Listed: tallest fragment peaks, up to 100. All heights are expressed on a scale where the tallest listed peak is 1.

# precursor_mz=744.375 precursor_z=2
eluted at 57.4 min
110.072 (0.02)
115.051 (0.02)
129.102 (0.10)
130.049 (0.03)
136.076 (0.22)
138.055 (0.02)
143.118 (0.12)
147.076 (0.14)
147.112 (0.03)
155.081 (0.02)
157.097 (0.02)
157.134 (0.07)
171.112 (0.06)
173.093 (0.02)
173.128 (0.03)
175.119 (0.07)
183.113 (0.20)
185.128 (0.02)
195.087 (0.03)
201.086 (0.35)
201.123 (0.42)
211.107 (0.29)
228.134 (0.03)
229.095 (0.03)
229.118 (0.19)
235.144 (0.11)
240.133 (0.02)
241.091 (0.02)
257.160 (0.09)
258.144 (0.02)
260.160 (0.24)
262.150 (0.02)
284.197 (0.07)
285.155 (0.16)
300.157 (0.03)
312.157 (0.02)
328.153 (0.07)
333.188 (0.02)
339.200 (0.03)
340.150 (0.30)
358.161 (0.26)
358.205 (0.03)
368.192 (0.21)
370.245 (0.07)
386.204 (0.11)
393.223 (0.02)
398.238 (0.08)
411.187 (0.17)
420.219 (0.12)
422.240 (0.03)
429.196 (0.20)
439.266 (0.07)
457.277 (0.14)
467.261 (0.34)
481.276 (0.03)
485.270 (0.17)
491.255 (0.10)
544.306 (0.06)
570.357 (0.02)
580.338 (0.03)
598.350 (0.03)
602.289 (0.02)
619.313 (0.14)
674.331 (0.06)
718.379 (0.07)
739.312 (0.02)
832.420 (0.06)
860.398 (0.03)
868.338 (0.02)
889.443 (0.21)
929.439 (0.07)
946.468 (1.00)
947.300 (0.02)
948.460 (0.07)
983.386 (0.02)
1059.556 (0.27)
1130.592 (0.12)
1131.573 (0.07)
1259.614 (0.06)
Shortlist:
#1 EVEAIGGNVQASASR 99%
PTMs: none | Chemical formula: C60H102N20O24 | Neutral mass: 1486.735 Da | Stretches of unproven order: E1-V2
Ions assigned: 946.468 (y10) | 201.123 (a2) | 201.086 (internal EA) | 340.150 (b3-H2O) | 211.107 (b2-H2O) | 1059.556 (y11) | 358.161 (b3) | 889.443 (y9) | 429.196 (b4) | 229.118 (b2) | 411.187 (b4-H2O) | 619.313 (y6) | 143.118 (internal IG-CO) | 1130.592 (y12) | 420.219 (y4) | 386.204 (internal VQAS) | 491.255 (y5) | 929.439 (y10-NH3) | 175.119 (y1) | 157.134 (internal AI-CO) | 718.379 (y7) | 1259.614 (y13) | 832.420 (y8) | 171.112 (internal IG) | 228.134 (internal VQ) | 602.289 (y6-NH3) | 173.093 (internal EA-CO) | 262.150 (y2) | 333.188 (y3) | 185.128 (internal AI) | 115.051 (internal GG)

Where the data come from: The sample material stems from Glycine max. Experimental condition: material: leaf; setting: growth chamber, vermiculite; time: 28 days after planting. Proteins were digested with trypsin. MS used: Q Exactive HF.